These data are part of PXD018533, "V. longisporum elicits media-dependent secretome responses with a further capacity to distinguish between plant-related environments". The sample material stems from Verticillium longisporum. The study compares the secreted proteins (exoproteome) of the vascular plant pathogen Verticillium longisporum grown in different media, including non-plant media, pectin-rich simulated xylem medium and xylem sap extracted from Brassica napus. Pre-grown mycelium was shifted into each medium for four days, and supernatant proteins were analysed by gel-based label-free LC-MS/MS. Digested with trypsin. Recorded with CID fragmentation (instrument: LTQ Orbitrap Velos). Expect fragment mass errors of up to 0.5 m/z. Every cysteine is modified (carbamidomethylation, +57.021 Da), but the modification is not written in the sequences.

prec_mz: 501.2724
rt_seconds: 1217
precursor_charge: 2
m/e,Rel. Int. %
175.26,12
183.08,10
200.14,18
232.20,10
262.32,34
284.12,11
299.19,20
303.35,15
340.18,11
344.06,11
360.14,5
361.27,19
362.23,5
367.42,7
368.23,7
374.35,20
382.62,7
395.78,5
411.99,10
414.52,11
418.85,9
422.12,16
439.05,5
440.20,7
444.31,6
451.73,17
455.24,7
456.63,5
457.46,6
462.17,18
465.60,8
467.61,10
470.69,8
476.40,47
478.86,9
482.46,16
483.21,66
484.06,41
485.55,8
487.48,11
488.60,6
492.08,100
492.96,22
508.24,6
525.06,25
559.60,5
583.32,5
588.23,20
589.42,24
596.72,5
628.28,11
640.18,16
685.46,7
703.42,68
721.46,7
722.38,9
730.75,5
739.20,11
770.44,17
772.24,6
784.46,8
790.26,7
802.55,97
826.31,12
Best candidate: AQVDTLAAGR, probability 99%
Chemical formula: C41H72N14O15; Calculated monoisotopic mass: 1000.5302 Da; Mass error: +0.1 ppm; Bonds covered: 8 of 9; Neutral mass: 1000.530 Da; Order not shown by the fragments: A1-Q2
Fragment assignments: y_1 (175.26), y_2 (232.20), y_3 (303.35), y_4 (374.35), y_5 (487.48), y_6 (588.23), y_7 (703.42), y_8 (802.55), b_2 (200.14), b_3 (299.19), b_6 (628.28), b_8 (770.44), y_7-H2O (685.46), y_8-H2O (784.46), b_2-NH3 (183.08), p-H2O^2 (492.08)